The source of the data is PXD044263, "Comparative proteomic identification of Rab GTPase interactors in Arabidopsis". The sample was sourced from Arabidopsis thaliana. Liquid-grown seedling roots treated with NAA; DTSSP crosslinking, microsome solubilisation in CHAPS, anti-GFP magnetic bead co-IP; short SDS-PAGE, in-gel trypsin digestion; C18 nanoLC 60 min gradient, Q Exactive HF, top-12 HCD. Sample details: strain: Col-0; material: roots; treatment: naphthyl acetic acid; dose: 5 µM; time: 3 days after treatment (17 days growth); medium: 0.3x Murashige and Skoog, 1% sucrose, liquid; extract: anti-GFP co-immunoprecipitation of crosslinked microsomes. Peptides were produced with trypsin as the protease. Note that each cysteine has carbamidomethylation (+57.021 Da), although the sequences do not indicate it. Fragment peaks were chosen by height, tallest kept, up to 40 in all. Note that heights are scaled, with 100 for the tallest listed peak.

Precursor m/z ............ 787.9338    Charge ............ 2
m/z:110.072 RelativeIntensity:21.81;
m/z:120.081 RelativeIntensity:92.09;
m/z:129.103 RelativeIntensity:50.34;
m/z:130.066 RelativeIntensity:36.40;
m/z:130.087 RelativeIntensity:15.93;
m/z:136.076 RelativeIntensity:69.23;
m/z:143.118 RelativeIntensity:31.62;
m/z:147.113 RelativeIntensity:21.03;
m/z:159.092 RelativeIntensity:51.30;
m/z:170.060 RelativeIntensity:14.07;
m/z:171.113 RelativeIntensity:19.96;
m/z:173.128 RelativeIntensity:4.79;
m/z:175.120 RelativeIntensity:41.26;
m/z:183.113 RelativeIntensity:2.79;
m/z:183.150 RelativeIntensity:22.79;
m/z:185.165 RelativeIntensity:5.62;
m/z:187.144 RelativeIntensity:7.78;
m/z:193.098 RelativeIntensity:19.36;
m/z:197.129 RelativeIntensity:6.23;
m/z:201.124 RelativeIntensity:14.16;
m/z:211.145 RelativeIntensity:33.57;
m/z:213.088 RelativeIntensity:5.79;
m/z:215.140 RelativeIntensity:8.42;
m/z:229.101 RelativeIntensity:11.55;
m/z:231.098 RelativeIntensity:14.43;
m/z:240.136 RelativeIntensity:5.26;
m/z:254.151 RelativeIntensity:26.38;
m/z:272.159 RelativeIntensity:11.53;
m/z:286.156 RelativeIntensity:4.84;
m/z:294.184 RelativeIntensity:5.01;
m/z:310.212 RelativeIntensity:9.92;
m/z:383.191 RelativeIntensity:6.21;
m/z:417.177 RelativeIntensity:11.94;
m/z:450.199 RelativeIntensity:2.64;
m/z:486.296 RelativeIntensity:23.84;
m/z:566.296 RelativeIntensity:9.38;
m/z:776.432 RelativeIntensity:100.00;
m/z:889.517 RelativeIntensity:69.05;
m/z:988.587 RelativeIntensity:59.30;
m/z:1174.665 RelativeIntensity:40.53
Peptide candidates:
* GITEWVLPLVYER 0.99
Modifications: none; Molecular formula: C75H115N17O20; Precursor error: +1.7 ppm; Intensity explained: 66%; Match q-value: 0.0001; Taxon: Arabidopsis thaliana; Observed mass: 1573.853 Da
What each peak is:
- 175.120: y1
- 566.296: y4
- 776.432: y6
- 889.517: y7
- 988.587: y8
- 1174.665: y9
- 171.113: b2
- 272.159: b3
- 286.156: y2-H2O
- 450.199: y3-NH3
- 254.151: b3-H2O
- 383.191: b4-H2O
- 143.118: a2
- 183.150: internal-LP-CO
- 187.144: internal-IT-CO
- 197.129: internal-IT-H2O
- 211.145: internal-LP
- 213.088: internal-TE-H2O
- 215.140: internal-IT
- 231.098: internal-TE
- 310.212: internal-VLP
- 417.177: internal-TEW
- 136.076: immonium Y
- 159.092: immonium W